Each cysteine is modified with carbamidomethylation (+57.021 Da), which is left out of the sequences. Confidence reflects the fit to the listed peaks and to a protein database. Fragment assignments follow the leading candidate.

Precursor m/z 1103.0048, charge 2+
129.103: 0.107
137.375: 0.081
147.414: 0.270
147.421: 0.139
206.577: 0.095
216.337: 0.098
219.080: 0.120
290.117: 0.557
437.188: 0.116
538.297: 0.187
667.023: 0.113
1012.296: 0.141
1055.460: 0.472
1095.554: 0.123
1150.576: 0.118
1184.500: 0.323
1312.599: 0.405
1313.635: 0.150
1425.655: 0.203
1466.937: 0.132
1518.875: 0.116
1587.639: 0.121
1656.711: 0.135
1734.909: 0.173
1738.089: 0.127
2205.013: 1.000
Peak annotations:
y4 538.30
y9 1055.46
y10 +E 1184.50
y11 +K 1312.60
b2 +SM 219.08
b3 +A 290.12
b4 +F 437.19
Interpretation: SMAFIDDIKEGTEDDLYSR (good, 90%)
Modified residues: none | Chemical formula: C94H145N23O36S | Theoretical neutral mass: 2203.9943 Da | Intensity explained: 39% | Cleavages seen: 7 of 18 | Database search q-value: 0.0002 | From protein: Non-lysosomal glucosylceramidase (LOC113497787, A0A7E5VY89)

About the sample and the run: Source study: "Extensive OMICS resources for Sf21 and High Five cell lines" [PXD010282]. Organisms in this study: Spodoptera frugiperda and Trichoplusia ni. Sample details: strain: High Five; material: cells; extract: tryptic peptides, high pH reversed-phase prefractionated; method: MaxQuant Andromeda peak list, HCD FTMS. The digest was prepared with trypsin. The peak lists were processed by MaxQuant, which moves fragments of known charge to their 1+ m/z.